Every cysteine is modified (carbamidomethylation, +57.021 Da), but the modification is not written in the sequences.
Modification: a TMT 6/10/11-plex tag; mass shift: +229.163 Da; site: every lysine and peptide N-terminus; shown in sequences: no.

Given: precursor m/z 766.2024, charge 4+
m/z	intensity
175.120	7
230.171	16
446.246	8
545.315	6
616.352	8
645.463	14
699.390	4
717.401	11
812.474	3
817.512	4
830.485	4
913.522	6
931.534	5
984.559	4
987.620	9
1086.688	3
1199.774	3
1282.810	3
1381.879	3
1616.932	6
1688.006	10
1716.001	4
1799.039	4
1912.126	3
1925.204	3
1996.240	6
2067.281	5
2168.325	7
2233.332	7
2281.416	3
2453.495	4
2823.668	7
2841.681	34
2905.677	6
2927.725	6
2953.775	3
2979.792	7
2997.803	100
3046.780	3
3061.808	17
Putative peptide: SEVATLTAAGKEVM[Oxidation]LVGIGDKIR
Confidence: high, 99%
Theoretical neutral mass: 3060.7825 Da
Intensity explained: 53%
Cleavages seen: 14 of 22
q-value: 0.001
Species: Homo sapiens
Precursor neutral mass: 3060.780 Da
Order not shown by the fragments: S1-E2, A8-E12, G17-I18, G19-D20, K21-I22
Peaks accounted for: 175.120: y1, 230.171: cleaved tag, 446.246: b2, 545.315: b3, 616.352: b4, 645.463: y3, 699.390: b5-H2O, 717.401: b5, 812.474: b6-H2O, 817.512: y5, 830.485: b6, 913.522: b7-H2O, 931.534: b7, 984.559: b8-H2O, 987.620: y7, 1086.688: y8, 1199.774: y9, 1282.810: y10-CH4SO, 1381.879: y11-CH4SO, 1616.932: b12, 1688.006: a13, 1716.001: b13, 1799.039: b14-CH4SO, 1912.126: b15-CH4SO, 1925.204: y14-CH4SO, 1996.240: y15-CH4SO, 2067.281: y16-CH4SO, 2168.325: y17-CH4SO, 2281.416: y18-CH4SO, 2453.495: y20-CH4SO, 3061.808: prec

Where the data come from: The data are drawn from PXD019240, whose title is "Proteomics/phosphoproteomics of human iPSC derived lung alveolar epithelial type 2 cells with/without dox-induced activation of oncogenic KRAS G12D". The analysed material came from Homo sapiens. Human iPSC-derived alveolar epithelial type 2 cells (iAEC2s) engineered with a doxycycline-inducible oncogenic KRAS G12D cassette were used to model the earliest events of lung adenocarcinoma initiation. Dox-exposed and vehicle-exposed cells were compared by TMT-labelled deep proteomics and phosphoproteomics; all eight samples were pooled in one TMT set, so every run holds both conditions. Sample details: strain: iPSC line with NKX2-1 GFP and SFTPC tdTomato reporters; material: iPSC-derived alveolar epithelial type 2 cells; genotype: doxycycline-inducible KRAS G12D in AAVS1; extract: whole proteome; tmt mix: doxycycline vs vehicle. Proteolysis: trypsin. For these measurements the instrument was Q Exactive HF-X. Processing: isotope clusters collapsed and converted to charge 1; other peaks left as measured.